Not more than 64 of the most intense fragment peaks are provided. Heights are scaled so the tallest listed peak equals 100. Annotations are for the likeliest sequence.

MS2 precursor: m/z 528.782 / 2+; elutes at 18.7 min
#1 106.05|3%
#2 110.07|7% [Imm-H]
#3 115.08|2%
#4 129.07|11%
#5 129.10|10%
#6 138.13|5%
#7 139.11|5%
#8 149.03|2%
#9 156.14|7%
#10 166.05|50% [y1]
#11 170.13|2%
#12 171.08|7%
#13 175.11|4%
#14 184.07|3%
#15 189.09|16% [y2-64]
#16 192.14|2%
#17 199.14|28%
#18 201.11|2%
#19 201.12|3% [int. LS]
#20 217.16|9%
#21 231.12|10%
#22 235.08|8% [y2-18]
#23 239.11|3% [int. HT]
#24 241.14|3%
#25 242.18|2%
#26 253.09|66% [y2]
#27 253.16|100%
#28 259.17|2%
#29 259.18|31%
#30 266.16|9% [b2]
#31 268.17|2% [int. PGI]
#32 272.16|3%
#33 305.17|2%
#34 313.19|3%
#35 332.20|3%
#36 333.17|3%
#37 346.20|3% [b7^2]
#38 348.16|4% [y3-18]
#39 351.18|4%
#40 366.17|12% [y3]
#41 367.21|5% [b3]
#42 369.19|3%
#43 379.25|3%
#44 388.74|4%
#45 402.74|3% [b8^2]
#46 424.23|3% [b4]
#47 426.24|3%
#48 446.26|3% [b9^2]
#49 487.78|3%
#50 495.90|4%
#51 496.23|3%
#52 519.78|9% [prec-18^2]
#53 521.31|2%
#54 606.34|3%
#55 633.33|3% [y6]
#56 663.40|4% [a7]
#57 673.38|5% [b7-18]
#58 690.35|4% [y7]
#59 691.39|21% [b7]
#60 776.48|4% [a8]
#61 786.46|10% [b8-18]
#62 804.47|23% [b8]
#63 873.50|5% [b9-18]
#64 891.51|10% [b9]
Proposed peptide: KHTGPGILSM[+15.9949] - 80%; KHTGPGLLSM[+15.9949] - 15%
The sequence fits with Ile and with Leu.
Observed mass: 1055.549 Da

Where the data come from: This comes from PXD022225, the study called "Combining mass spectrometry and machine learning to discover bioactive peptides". Sample: Mus musculus. Conditions of this sample: material: brain; strain: C57BL/KS; genotype: Lepr db/+; health: lean control; time: age 15 weeks. Data were acquired on peptides that had not been treated with a protease. The spectra were recorded with HCD fragmentation.